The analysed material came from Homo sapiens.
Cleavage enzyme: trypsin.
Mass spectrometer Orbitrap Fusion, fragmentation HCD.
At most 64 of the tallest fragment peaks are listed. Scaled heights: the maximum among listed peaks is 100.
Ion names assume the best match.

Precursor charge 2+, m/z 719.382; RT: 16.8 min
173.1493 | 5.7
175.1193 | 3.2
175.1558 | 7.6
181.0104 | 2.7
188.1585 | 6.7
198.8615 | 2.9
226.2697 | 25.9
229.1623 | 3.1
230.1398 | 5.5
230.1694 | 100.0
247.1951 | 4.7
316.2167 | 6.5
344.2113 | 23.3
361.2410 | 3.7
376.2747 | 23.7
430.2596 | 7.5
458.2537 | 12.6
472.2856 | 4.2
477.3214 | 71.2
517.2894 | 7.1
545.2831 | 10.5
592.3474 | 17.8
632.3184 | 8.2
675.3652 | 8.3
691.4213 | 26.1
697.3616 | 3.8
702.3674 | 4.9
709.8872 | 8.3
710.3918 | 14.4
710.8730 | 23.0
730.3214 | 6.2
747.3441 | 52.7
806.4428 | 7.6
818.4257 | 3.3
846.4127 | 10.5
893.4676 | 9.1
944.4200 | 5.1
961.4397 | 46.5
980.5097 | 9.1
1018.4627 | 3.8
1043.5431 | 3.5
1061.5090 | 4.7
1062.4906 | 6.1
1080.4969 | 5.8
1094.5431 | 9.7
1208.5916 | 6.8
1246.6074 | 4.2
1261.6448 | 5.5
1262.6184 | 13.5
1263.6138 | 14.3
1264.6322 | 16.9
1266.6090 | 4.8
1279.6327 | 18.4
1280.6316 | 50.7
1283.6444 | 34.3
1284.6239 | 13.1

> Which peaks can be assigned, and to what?
whole tag 230.1694
y2 477.3214
b5 747.3441
b7 961.4397
y4 691.4213
y1 376.2747
b1 344.2113
p-NH3++ 710.8730
y3 592.3474
b2 458.2537
b3 545.2831
b6 846.4127
y8 1094.5431
y6 893.4676
y7 980.5097
b4 632.3184
y5 806.4428
a2 430.2596
a3 517.2894
a1 316.2167
b5-NH3 730.3214
b8 1062.4906
b7-NH3 944.4200

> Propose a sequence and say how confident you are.
* (+229.16)-NNSSDVDTK(+229.16) | 99%

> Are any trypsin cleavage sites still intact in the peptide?
It has none.

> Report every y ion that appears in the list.
y1, y2, y3, y4, y5, y6, y7 and y8.